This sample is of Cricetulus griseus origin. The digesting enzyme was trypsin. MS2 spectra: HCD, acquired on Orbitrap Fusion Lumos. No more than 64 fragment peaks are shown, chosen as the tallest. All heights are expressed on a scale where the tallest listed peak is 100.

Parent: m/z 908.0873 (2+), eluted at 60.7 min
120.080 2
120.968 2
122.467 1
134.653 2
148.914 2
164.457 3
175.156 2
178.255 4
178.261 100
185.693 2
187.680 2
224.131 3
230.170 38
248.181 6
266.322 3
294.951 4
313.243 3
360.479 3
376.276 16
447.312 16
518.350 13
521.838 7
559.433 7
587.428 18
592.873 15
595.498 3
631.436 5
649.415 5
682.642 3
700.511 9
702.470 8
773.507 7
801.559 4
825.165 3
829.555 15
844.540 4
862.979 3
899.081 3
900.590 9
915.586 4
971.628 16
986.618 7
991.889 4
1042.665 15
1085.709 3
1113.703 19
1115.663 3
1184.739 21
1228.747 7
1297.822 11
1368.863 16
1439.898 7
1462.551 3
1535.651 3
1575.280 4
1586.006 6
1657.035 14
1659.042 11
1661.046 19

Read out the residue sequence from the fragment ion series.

With m/z 908.0873 and charge 2+, the precursor has a neutral mass of 1814.160 Da.

y ions: C-terminus first, starting mass water plus a proton (19.018):
y1 376.276: +357.258 = K(+229.16)
y2 447.312: +71.036 = A
y3 518.350: +71.038 = A
y4 631.436: +113.086 = L/I
y5 702.470: +71.034 = A
y6 773.507: +71.037 = A
y7 844.540: +71.033 = A
y8 915.586: +71.046 = A
y9 986.618: +71.032 = A
y10 1115.663: +129.045 = E
y11 1228.747: +113.084 = L/I
Remainder from the last y ion to MH+: 586.42 = K(+229.16) with the terminal +229.16

We read the b series from the N-terminus, starting from a proton (1.007):
b1 587.428: +586.421 = K(+229.16) with the terminal +229.16
b2 700.511: +113.083 = L/I
b3 829.555: +129.044 = E
b4 900.590: +71.035 = A
b5 971.628: +71.038 = A
b6 1042.665: +71.037 = A
b7 1113.703: +71.038 = A
b8 1184.739: +71.036 = A
b9 1297.822: +113.083 = L/I
b10 1368.863: +71.041 = A
b11 1439.898: +71.035 = A
From the final b ion to the full peptide (MH+, water subtracted): 357.26 = K(+229.16)

The peptide (tmt)-K(tmt)LEAAAAALAAK(tmt) is the match, with a theoretical mass of 1814.160 Da. The mass differences alone cannot distinguish L from I.

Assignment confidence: 99%
Fragment assignments:
376.276  y_1
447.312  y_2
518.350  y_3
631.436  y_4
702.470  y_5
773.507  y_6
844.540  y_7
915.586  y_8
986.618  y_9
1115.663  y_10
1228.747  y_11
587.428  b_1
700.511  b_2
829.555  b_3
900.590  b_4
971.628  b_5
1042.665  b_6
521.838  b_6^2+
1113.703  b_7
1184.739  b_8
592.873  b_8^2+
1297.822  b_9
649.415  b_9^2+
1368.863  b_10
1439.898  b_11
559.433  a_1
801.559  a_3
1085.709  a_7
899.081  precursor-H2O^2+
230.170  cleaved tag